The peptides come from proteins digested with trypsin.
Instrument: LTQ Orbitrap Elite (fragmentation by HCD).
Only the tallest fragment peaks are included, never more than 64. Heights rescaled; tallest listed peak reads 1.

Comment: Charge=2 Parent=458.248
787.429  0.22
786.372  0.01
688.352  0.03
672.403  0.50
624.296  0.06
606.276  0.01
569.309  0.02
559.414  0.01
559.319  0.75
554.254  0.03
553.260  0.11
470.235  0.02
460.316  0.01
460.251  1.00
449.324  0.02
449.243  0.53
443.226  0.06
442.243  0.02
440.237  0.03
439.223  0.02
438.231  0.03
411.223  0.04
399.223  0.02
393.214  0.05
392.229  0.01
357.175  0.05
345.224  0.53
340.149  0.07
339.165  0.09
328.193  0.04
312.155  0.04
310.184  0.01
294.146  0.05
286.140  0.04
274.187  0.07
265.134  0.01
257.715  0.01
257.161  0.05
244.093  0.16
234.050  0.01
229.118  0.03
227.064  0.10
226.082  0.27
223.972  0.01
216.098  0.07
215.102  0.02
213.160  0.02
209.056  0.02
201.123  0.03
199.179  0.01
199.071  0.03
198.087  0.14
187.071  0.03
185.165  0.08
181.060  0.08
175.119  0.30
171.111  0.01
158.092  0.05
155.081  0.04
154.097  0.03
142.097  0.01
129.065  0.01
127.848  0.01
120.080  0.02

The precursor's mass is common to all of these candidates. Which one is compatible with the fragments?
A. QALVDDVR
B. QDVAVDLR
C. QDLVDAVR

It is C, QDLVDAVR. Series b and y, matched ions: 3 for A, 4 for B and 9 for C.

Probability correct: 0.99
Peak labels:
y1-NH3: 158.092
AV internal: 171.111
y1: 175.119
LV-CO internal: 185.165
DA internal: 187.071
DL-CO internal: 201.123
LV internal: 213.160
VD internal: 215.102
a2: 216.098
b2-H2O: 226.082
b2-NH3: 227.064
DL internal: 229.118
b2: 244.093
y2-NH3: 257.161
y2: 274.187
VDA internal: 286.140
b3-H2O: 339.165
b3-NH3: 340.149
y3: 345.224
b3: 357.175
LVDA internal: 399.223
b4-H2O: 438.231
y4-H2O: 442.243
y4-NH3: 443.226
precursor-H2O++: 449.243
y4: 460.251
b5-H2O: 553.260
y5: 559.319
b6-H2O: 624.296
y6: 672.403
y7: 787.429